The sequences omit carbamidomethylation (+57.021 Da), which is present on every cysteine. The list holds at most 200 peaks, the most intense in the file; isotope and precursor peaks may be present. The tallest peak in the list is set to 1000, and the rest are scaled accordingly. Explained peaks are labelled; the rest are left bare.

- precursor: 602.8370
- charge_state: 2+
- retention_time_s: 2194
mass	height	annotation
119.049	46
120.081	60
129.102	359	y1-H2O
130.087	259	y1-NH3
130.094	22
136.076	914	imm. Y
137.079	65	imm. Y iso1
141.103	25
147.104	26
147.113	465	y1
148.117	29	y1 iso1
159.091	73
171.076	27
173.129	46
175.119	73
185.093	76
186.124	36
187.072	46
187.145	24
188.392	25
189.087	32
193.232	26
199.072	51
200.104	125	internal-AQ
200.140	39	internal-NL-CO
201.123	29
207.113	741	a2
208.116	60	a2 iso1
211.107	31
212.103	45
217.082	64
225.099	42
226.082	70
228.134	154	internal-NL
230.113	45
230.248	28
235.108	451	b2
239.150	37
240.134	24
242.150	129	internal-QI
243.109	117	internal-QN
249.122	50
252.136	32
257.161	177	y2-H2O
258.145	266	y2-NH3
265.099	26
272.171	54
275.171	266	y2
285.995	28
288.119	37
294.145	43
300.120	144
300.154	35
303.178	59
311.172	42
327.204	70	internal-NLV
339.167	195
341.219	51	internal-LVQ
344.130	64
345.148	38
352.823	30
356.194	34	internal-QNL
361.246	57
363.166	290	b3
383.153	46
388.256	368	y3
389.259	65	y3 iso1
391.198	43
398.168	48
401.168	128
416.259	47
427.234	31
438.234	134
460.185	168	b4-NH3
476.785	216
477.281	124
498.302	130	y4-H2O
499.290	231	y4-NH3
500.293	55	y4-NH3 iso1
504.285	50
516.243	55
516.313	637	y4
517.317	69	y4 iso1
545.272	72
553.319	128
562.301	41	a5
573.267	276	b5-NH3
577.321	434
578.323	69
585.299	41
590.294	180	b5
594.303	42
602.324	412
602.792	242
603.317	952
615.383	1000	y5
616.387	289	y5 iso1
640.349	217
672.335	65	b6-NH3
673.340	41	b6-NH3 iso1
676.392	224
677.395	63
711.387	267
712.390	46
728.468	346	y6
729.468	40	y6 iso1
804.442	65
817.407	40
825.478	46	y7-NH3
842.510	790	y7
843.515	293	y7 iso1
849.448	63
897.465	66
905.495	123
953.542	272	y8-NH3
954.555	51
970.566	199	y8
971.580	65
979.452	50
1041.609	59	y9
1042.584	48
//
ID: YAQNLVQIQK
ID confidence: very high
Mods: none | Elemental formula: C54H89N15O16 | Calculated mass: 1203.6612 Da | Precursor error: -1.4 ppm | Explained intensity: 61% | Backbone bonds with an ion: 9 of 9 | Observed mass: 1203.659 Da | Order taken from the database: none

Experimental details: Sample source (organism): Homo sapiens. Fragmentation | HCD.